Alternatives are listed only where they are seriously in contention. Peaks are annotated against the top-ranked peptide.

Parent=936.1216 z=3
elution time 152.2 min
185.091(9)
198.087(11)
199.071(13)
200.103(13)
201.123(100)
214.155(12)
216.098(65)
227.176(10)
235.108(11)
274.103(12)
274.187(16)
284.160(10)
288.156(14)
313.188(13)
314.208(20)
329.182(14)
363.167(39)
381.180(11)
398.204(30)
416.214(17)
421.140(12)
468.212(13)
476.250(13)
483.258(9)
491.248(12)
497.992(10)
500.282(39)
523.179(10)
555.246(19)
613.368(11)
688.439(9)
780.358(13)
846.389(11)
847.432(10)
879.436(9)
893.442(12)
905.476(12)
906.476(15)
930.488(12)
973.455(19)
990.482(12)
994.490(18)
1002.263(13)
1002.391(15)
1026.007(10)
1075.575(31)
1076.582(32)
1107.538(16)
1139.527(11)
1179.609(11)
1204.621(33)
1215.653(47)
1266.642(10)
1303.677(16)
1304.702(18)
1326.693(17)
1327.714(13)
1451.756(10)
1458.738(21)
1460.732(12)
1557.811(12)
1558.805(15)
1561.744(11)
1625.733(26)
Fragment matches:
201.123  b2
274.103  internal-ESG
288.156  b3
313.188  internal-AQL
329.182  internal-LSQ
363.167  y3-H2O
381.180  y3
398.204  b4-H2O
416.214  b4
468.212  y4
476.250  internal-QIYA
491.248  y5-CH4SO
555.246  y5
780.358  y8-CH4SO
893.442  y9-CH4SO
994.490  y10-CH4SO
1107.538  y21-CH4SO^2+
1139.527  y21^2+
1179.609  y12-CH4SO
1266.642  y13-CH4SO
1625.733  y16-CH4SO
Hits:
  SLSQIYAQLIDDESGKTLM[+15.9949]AASSM[+15.9949]SK - 0.90
Modifications: oxidation on M19 and oxidation on M24
Precursor error: +0.6 ppm
Explained intensity: 37%
Bonds covered: 7 of 25
Stretches of unproven order: S1-L2, Y6-A21, M24-K26

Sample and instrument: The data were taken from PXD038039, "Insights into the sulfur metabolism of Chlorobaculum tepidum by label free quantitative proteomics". This sample is of Chlorobaculum tepidum TLS origin. Conditions of this sample: material: whole cell lysate; time: 20 hours post incubation. Digestion of the proteins employed trypsin. Peptide fragmentation: HCD.